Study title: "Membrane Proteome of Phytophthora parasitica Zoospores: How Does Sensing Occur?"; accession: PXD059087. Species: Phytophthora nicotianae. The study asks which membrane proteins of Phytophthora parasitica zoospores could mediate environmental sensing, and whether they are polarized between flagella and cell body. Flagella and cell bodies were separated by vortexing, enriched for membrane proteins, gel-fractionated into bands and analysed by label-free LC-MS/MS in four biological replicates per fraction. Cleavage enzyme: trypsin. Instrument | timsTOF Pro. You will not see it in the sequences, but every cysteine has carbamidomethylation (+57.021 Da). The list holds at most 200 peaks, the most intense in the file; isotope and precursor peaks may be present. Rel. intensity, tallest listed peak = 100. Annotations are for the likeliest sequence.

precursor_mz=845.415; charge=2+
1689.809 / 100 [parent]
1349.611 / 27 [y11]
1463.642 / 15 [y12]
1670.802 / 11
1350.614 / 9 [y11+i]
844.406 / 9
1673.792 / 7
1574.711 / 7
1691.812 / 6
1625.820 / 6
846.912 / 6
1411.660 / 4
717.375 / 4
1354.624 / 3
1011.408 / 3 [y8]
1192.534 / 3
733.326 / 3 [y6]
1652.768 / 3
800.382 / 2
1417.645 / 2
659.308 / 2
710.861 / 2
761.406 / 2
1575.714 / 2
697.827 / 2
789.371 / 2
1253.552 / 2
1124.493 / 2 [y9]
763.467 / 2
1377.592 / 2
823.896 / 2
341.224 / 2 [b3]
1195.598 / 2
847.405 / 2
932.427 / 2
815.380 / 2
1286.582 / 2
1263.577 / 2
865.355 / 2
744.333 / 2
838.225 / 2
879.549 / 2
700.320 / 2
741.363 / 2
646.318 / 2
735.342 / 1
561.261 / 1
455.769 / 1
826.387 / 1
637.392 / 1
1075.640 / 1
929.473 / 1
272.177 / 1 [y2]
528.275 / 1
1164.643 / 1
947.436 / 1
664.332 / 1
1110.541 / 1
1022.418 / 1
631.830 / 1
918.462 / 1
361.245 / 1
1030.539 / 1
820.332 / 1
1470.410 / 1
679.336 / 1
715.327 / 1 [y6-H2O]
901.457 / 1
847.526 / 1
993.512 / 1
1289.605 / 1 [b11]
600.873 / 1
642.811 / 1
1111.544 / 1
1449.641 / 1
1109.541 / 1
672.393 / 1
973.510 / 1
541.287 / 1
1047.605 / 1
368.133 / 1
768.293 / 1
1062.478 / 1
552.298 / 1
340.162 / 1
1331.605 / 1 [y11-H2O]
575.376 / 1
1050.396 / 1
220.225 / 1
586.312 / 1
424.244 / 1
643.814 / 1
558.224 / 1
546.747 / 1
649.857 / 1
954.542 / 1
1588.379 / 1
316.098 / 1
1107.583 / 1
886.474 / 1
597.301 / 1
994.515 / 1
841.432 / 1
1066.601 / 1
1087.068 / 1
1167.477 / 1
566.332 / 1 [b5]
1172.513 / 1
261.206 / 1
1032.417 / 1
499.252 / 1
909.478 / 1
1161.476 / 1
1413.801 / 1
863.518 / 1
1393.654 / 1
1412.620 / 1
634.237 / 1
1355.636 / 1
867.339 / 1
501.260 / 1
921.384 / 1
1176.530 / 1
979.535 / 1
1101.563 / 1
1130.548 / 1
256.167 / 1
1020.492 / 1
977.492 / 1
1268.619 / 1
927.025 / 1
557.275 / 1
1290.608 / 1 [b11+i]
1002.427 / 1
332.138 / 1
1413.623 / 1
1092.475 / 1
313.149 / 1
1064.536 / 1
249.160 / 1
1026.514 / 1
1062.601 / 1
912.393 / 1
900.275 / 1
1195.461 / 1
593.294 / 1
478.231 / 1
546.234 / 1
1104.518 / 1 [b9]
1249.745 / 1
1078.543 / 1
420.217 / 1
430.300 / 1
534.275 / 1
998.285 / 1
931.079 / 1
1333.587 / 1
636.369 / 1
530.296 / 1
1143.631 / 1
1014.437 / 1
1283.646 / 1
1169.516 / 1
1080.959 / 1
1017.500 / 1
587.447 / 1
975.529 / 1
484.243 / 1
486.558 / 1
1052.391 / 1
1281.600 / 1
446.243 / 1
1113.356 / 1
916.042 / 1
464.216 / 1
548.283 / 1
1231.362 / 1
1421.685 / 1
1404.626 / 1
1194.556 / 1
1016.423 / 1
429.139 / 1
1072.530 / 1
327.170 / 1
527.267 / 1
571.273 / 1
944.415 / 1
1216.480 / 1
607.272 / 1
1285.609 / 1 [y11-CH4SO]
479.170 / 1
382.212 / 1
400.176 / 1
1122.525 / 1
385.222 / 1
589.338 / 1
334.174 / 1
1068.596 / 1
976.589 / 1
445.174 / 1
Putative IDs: {"LINPQLM[Oxidation]MM[Oxidation]GQEPR": 0.50, "LINPQLMM[Oxidation]M[Oxidation]GQEPR": 0.40, "LINPQLM[Oxidation]M[Oxidation]MGQEPR": 0.05}
Positional isomers that this scan does not fully resolve.
Protein match: 26S proteasome non-ATPase regulatory subunit 14 (AM587_10011517, W2HIH3); Location: 164-177; Observed mass: 1688.815 Da